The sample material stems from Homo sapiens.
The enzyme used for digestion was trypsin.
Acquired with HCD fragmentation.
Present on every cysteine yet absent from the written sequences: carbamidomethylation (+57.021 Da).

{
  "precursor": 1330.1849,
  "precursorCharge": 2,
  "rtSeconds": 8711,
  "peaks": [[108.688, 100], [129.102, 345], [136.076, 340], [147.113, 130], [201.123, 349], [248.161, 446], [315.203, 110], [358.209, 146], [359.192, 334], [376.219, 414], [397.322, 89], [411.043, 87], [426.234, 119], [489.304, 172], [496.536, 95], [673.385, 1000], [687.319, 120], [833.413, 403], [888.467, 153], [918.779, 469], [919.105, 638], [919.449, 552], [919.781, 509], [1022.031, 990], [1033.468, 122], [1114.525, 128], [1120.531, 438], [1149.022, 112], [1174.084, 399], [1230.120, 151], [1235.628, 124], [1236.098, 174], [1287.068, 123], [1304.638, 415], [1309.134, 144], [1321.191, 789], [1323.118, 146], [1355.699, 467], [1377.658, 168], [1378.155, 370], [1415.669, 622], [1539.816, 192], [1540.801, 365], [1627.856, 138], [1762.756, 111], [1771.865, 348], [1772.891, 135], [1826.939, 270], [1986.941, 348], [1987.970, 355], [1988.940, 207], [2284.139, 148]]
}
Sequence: SIITSDSLAPRVDAISAECPSLQTK (0.90)
PTMs: only the fixed ones
Formula: C112H191N31O41S
Monoisotopic mass: 2658.3534 Da
Intensity explained: 53%
Bond coverage: 11 of 24
Source protein: Acyl-coenzyme A synthetase ACSM5, mitochondrial (ACSM5, Q6NUN0)
Organism: Homo sapiens
Residues whose order the peaks leave open: S1-I2, I3-D6, S7-A9, P10-D13, A14-I15, S16-E18, P20-S21
Annotated peaks: y1-18 129.102 | y1 147.113 | b2 201.123 | y2 248.161 | y3-18 358.209 | y3-17 359.192 | y3 376.219 | internal PSLQ 426.234 | y4 489.304 | y6 673.385 | y7 833.413 | b9 888.467 | y19^2 1022.031 | y21-17^2 1114.525 | y10 1120.531 | y23^2 1230.120 | y12 1304.638 | p-18^2 1321.191 | b13 1355.699 | b15 1539.816 | b18 1826.939 | b19 1986.941 | b22 2284.139